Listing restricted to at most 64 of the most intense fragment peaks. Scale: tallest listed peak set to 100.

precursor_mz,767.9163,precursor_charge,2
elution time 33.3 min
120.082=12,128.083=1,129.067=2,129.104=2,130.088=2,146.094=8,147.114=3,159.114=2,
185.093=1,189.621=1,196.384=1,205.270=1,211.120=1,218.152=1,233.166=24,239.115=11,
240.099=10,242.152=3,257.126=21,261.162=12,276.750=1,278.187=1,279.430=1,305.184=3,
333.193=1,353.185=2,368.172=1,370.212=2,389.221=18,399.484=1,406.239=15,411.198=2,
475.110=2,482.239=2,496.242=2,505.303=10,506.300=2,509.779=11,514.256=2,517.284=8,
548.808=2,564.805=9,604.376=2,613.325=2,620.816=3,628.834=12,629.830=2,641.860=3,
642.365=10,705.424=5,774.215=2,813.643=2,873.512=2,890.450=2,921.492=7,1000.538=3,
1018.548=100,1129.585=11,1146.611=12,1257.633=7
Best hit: FLQQPSETVVTSAK
Match probability: 99%
Mods: none
Formula: C68H111N17O23
Mass error: +9.2 ppm
Backbone bonds with an ion: 11 of 13
Measured neutral mass: 1533.818 Da
Order not shown by the fragments: F1-L2, S6-E7
Marked peaks: immonium F at 120.082 | y1-H2O at 129.104 | y1-NH3 at 130.088 | y1 at 147.114 | int PS at 185.093 | y2 at 218.152 | a2 at 233.166 | int LQ at 242.152 | int QQ at 257.126 | b2 at 261.162 | y3 at 305.184 | int LQQ at 370.212 | b3 at 389.221 | y4 at 406.239 | y5 at 505.303 | y10++ at 509.779 | int PSETV at 514.256 | b4 at 517.284 | y11-H2O++ at 564.805 | y6 at 604.376 | int PSETVV at 613.325 | y12-H2O++ at 628.834 | y7 at 705.424 | y9 at 921.492 | y10-H2O at 1000.538 | y10 at 1018.548 | b10 at 1129.585 | y11 at 1146.611 | y12-NH3 at 1257.633

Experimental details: This sample is of Homo sapiens origin. Note that fragmentation was by HCD.